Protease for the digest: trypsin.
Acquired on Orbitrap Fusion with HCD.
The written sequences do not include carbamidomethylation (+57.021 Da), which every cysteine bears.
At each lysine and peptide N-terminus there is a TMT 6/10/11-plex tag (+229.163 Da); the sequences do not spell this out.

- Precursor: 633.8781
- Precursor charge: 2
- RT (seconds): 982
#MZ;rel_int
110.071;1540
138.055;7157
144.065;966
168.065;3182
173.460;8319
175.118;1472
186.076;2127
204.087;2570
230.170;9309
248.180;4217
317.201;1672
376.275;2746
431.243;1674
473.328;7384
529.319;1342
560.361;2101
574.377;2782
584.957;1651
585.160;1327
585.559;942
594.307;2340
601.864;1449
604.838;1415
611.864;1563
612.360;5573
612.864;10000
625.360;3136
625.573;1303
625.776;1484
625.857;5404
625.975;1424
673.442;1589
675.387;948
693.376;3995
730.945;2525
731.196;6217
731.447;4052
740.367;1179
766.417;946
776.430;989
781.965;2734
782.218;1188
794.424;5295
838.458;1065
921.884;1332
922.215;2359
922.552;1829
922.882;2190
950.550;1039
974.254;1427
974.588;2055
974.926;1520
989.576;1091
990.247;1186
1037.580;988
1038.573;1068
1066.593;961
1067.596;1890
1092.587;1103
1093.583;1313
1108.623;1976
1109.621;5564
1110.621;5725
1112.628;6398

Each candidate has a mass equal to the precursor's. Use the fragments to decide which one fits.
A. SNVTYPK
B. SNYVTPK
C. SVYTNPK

Answer B: SNYVTPK.

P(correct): 0.99
Annotated peaks: 376.275 y_1 +K, 473.328 y_2 +P, 574.377 y_3 +T, 673.442 y_4 +V, 950.550 y_6 +NY, 317.201 b_1 +S, 431.243 b_2 +N, 594.307 b_3 +Y, 693.376 b_4 +V, 794.424 b_5 +T, 625.360 precursor-NH3++, 230.170 intact tag